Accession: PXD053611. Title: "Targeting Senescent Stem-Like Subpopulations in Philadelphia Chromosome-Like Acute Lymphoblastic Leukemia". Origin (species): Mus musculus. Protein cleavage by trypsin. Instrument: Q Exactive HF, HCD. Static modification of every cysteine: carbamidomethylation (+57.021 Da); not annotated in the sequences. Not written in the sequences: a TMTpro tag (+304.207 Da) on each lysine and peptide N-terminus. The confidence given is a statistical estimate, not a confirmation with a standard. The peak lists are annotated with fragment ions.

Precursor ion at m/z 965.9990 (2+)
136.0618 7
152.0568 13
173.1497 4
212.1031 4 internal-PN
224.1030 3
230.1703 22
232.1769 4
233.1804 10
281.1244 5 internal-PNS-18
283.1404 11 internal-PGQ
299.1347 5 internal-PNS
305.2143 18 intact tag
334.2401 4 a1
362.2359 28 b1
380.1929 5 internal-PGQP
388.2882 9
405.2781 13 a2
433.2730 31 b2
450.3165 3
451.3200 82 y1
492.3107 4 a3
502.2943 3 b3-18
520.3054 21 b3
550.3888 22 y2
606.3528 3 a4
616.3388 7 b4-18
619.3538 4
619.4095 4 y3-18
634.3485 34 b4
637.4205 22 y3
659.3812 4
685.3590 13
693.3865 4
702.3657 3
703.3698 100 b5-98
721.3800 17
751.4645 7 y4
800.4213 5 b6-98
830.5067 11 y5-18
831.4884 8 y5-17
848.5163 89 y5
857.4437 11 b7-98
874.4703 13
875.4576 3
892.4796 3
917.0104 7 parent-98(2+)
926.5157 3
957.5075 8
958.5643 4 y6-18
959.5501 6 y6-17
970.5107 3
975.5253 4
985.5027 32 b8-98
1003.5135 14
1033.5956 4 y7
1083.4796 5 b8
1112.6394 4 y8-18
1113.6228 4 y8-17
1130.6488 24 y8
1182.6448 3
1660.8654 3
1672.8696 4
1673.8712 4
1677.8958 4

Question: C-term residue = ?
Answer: It is lysine (K).

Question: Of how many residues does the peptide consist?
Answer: The peptide is 13 residues long.

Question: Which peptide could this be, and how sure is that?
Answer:
- GASNS(+79.97)PGQPNSVK	0.99

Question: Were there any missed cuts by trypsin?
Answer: There are none.

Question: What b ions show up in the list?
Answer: b1, b2, b3, b4 and b8.

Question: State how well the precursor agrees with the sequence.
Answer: The expected m/z is 965.9976, making the error +1.4 ppm.